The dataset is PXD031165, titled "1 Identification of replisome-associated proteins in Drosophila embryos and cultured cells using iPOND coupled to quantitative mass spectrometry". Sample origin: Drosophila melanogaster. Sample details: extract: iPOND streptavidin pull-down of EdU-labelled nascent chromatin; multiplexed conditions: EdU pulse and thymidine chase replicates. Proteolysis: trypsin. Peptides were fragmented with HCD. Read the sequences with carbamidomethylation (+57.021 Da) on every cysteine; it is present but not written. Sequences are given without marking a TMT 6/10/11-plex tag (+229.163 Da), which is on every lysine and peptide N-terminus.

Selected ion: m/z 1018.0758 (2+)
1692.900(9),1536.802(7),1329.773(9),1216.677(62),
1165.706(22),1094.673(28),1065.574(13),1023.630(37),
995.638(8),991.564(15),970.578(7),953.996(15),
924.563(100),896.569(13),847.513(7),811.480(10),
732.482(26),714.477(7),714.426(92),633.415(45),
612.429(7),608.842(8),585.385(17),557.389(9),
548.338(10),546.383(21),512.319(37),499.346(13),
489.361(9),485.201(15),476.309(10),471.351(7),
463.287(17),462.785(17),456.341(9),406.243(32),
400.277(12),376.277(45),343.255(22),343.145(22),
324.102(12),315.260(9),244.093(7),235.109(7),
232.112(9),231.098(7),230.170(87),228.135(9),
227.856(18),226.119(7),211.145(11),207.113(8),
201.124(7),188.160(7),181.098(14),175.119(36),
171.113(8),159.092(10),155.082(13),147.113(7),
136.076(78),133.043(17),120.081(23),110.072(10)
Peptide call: IGVITQEPFLFEGTVR, probability 90%
Modified residues: only the fixed ones; Formula: C92[13C]4H152N21[15N]O26; Calculated monoisotopic mass: 2034.1353 Da; Mass error: +0.9 ppm; Matched intensity: 19%; Cleavages seen: 6 of 15; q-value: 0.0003; From protein: LD42916p (Dmel\CG7806, Q9VLP5); Location: 1317-1332; Species: Drosophila melanogaster; Measured neutral mass: 2034.137 Da; Residues the ladder does not order: T5-E7, P8-V15
Peak annotations:
immonium F: 120.081
y1: 175.119
whole tag: 230.170
a1: 315.260
b1: 343.255
b2: 400.277
a3: 471.351
b3: 499.346
b4: 612.429
b7: 970.578
y9: 1065.574
y13: 1536.802
y15: 1692.900